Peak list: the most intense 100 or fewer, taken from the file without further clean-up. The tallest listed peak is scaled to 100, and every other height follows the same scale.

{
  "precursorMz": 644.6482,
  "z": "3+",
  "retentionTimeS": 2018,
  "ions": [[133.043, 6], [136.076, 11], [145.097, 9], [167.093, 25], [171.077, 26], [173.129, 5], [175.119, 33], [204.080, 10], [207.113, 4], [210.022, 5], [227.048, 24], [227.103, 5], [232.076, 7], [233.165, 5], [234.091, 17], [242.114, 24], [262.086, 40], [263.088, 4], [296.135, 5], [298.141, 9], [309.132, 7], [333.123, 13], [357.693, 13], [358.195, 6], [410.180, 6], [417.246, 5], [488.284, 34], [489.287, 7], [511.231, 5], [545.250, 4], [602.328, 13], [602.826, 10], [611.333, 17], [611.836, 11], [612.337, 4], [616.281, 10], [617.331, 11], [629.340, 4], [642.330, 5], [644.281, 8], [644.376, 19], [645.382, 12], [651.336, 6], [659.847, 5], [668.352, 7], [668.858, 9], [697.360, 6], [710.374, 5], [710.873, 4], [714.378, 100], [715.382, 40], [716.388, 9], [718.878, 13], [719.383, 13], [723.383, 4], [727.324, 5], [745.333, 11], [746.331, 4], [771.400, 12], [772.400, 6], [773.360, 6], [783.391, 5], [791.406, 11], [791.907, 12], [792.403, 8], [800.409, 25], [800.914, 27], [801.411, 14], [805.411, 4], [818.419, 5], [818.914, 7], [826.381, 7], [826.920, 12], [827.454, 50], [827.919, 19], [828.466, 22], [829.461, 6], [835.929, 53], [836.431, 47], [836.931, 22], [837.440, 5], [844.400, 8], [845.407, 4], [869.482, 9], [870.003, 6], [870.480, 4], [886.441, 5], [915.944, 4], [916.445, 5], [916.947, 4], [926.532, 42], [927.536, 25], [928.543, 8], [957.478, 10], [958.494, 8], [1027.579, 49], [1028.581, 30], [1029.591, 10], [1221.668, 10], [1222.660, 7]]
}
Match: TC[+57.0215]AYTNH[+57.0215]TVLPEALER, probability 0.90
Molecular formula: C82H130N24O28S
Precursor mass error: +1.1 ppm
Backbone bonds with an ion: 13 of 15
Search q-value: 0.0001
Observed mass: 1930.923 Da
Marked peaks:
ion	m/z
y6	714.378
y14++	835.929
y9	1027.579
y14++ iso1	836.431
y8	926.532
b2	262.086
y6 iso1	715.382
y4	488.284
y1	175.119
y9 iso1	1028.581
y13++ iso1	800.914
y8 iso1	927.536
y13++	800.409
y14++ iso2	836.931
y10++	611.333
a2	234.091
y13++ iso2	801.411
y12++	718.878
b3	333.123
y10-H2O++	602.328
y12++ iso1	719.383
y6++	357.693
y14-H2O++	826.920
y13-H2O++ iso1	791.907
y10++ iso1	611.836
imm(Y)	136.076
y5	617.331
y13-H2O++	791.406
int(C[+57.0215]A-CO)	204.080
y10-H2O++ iso1	602.826
y9 iso2	1029.591
y10	1221.668
int(PEA)	298.141
y6 iso2	716.388
y11++ iso1	668.858
y8 iso2	928.543
y13-H2O++ iso2	792.403
int(NH[+57.0215])	309.132
int(C[+57.0215]A)	232.076
y11++	668.352
y4 iso1	489.287
imm(C(cam))	133.043
int(TNH[+57.0215])	410.180
y6++ iso1	358.195
y3	417.246
y15++ iso1	916.445
int(H[+57.0215]T)	296.135
y14++ iso3	837.440
int(PE)	227.103
y11-NH3++	659.847
y10++ iso2	612.337
b2 iso1	263.088
y15++	915.944
y15++ iso2	916.947

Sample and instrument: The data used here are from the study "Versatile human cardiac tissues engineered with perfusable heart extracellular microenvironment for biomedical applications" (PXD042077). organism=Sus scrofa domesticus. Experimental condition: material: decellularized heart extracellular matrix hydrogel. The protease used was trypsin. The instrument was Q Exactive HF, and the fragmentation method was HCD.